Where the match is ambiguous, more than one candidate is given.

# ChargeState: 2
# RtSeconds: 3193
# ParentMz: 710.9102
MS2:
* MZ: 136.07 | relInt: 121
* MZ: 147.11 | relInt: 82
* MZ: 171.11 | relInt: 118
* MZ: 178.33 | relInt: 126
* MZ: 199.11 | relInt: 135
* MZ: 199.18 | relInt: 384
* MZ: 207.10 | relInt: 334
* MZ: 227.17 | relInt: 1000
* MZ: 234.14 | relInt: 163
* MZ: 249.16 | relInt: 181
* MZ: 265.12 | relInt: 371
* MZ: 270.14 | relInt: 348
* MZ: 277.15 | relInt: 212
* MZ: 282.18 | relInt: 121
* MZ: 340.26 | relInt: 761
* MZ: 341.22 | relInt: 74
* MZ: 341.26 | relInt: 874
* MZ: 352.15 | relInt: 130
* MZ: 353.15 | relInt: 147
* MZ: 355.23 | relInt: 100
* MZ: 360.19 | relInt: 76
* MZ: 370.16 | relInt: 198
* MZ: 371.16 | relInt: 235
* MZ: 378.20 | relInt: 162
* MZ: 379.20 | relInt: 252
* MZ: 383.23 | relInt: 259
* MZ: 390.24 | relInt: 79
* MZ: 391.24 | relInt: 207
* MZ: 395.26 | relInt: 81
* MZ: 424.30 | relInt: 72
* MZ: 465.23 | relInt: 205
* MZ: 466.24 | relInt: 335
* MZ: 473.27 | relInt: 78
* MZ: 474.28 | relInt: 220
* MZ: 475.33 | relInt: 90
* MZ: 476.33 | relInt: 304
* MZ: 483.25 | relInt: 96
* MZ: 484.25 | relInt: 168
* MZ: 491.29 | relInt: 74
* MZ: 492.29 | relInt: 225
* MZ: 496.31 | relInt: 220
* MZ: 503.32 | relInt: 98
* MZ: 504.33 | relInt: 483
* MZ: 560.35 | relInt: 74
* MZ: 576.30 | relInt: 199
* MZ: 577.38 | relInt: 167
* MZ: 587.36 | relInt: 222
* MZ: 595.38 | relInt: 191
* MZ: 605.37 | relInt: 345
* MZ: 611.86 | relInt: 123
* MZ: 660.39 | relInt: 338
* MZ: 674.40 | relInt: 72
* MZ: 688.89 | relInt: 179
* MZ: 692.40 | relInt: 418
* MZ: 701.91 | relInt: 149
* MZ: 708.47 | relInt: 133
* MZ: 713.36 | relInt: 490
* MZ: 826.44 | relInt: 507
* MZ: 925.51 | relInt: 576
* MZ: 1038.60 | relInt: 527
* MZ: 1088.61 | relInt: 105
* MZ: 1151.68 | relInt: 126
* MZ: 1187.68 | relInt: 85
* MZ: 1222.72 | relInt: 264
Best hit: TPALLVLHGGEVSK (almost certain)
Mods: none; Calculated mass: 1419.8086 Da; Mass error: -1.9 ppm; Backbone bonds with an ion: 11 of 13
Fragment ions: y1 = 147.11; a2 = 171.11; b2 = 199.11; y2 = 234.14; b3 = 270.14; internal PAL = 282.18; a4 = 355.23; b4 = 383.23; internal PALL = 395.26; b5 = 496.31; y6 = 576.30; b6-H2O = 577.38; b6 = 595.38; y12^2 = 611.86; y13^2 = 660.39; precursor-H2O^2 = 701.91; b7 = 708.47; y7 = 713.36; y8 = 826.44; y9 = 925.51; y10 = 1038.60; b11 = 1088.61; y11 = 1151.68; b12 = 1187.68; y12 = 1222.72

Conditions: The study's record names Yarrowia lipolytica and Rhodotorula toruloides. Conditions of this sample: strain: IFO0880; material: cells; method: label-free data-dependent acquisition, Orbitrap Fusion Lumos. Digest: trypsin. For these spectra the fragmentation method was HCD.